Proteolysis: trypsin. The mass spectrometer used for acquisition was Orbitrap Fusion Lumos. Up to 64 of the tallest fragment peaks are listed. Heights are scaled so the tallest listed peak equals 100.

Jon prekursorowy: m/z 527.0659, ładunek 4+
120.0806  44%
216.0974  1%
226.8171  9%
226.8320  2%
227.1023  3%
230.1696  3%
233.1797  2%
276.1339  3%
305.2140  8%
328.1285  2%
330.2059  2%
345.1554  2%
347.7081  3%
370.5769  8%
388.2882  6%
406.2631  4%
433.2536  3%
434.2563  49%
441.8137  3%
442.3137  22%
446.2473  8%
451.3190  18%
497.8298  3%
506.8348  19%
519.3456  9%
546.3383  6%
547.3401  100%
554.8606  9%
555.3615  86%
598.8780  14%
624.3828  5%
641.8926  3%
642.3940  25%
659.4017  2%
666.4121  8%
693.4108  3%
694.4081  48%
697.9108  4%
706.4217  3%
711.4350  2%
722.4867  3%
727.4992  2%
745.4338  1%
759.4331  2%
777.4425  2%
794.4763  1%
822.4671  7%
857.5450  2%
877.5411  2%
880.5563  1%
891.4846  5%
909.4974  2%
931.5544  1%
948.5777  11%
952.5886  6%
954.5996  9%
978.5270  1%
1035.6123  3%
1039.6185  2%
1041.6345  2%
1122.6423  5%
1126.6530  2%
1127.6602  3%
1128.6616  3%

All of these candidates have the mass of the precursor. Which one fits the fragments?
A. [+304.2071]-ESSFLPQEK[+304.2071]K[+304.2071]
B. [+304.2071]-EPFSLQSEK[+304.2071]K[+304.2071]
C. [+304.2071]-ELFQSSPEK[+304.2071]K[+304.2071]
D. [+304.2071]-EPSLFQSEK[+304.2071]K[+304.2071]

C, i.e. [+304.2071]-ELFQSSPEK[+304.2071]K[+304.2071]. Matched b and y ions stand at 4 for A, 4 for B, 13 for C and 4 for D.

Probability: 99%
Fragment assignments: 451.3190 y1; 442.3137 y2^2+; 506.8348 y3^2+; 555.3615 y4^2+; 370.5769 y4^3+; 598.8780 y5^2+; 642.3940 y6^2+; 706.4217 y7^2+; 434.2563 b1; 547.3401 b2; 694.4081 b3; 822.4671 b4; 909.4974 b5; 497.8298 y3-H2O^2+; 697.9108 y7-NH3^2+; 891.4846 b5-H2O; 978.5270 b6-H2O; 406.2631 a1; 519.3456 a2; 666.4121 a3; 794.4763 a4; 216.0974 internal-QS; 227.1023 internal-PE; 276.1339 internal-FQ; 659.4017 internal-PEK[+304.2071]; 120.0806 F immonium; 305.2140 tag ion